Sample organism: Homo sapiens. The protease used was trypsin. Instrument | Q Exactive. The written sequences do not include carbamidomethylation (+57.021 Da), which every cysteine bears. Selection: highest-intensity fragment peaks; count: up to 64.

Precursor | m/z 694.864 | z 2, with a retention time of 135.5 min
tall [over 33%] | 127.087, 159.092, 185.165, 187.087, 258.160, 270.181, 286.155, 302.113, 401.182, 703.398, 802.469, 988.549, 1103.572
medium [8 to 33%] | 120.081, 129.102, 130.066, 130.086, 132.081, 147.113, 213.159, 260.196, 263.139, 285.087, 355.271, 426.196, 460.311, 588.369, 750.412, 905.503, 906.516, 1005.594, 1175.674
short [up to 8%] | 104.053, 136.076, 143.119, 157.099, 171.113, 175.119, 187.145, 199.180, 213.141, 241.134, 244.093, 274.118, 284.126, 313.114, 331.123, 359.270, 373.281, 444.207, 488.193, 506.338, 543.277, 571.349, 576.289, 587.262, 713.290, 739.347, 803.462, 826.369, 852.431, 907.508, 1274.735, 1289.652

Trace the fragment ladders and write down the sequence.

The precursor has m/z 694.864 and charge 2+, which gives a neutral mass of 1387.713 Da.

The y-ion series, read from the C-terminus, with a start of 19.018 (water plus a proton):
y1 147.113: +128.095 = K
y2 260.196: +113.083 = L/I
y3 373.281: +113.085 = L/I
y4 460.311: +87.030 = S
y5 588.369: +128.058 = Q
y6 703.398: +115.029 = D
y7 802.469: +99.071 = V
y8 988.549: +186.080 = W
y9 1103.572: +115.023 = D
y10 1289.652: +186.080 = W
Delta (MH+ - last y): 99.07 = V

b series read N-terminus first; origin at a proton (1.007):
b2 286.155: +285.148 = possibly E + R, or V + W (order not shown)
b3 401.182: +115.027 = D
b4 587.262: +186.080 = W

The spectrum matches VWDWVDQSLIK, whose calculated mass is 1387.714 Da. The mass differences alone cannot distinguish L from I.

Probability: 0.99
Matched peaks: y1 147.113, y2 260.196, y3 373.281, y4 460.311, y5 588.369, y6 703.398, y7 802.469, y8 988.549, y9 1103.572, y10 1289.652, b2 286.155, b3 401.182, b4 587.262, y1-H2O 129.102, y1-NH3 130.086, y3-H2O 355.271, y5-NH3 571.349, a2 258.160, int. DQ 244.093, int. WD-CO 274.118, int. WD 302.113, int. DQS-H2O 313.114, int. DQS 331.123, int. DQSL 444.207, int. WDW 488.193, immonium W 159.092